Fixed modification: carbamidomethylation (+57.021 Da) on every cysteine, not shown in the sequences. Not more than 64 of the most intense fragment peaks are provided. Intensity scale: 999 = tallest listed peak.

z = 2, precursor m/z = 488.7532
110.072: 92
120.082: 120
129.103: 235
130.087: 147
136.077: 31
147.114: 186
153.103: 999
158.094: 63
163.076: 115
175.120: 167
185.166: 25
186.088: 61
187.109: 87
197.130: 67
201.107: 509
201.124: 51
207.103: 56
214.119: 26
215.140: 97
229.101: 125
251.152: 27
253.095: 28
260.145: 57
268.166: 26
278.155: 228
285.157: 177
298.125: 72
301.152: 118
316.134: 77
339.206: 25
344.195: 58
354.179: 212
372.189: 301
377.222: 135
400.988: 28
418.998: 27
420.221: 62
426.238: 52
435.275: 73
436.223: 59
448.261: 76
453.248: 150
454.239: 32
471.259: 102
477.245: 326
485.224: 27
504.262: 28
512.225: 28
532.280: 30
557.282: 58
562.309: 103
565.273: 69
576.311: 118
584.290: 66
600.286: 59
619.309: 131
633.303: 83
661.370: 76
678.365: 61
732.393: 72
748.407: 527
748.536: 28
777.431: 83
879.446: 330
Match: PMSVNAVMK, confident
Molecular formula: C41H73N11O12S2 | Monoisotopic mass: 975.4882 Da | Precursor mass error: +3.8 ppm | Bonds covered: 8 of 8 | Source protein: T-complex protein 1 subunit delta (CCT4, P50991) | Organism: Homo sapiens
Fragment matches: 129.103 [y1-H2O], 130.087 [y1-NH3], 147.114 [y1], 201.107 [a2], 229.101 [b2], 260.145 [y2-H2O], 278.155 [y2], 285.157 [internal VNA], 298.125 [b3-H2O], 301.152 [internal SVN], 316.134 [b3], 372.189 [internal SVNA], 377.222 [y3], 448.261 [y4], 512.225 [b5-NH3], 562.309 [y5], 600.286 [b6], 661.370 [y6], 748.407 [y7], 879.446 [y8]

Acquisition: Derived from Homo sapiens. Method used for fragmentation: HCD.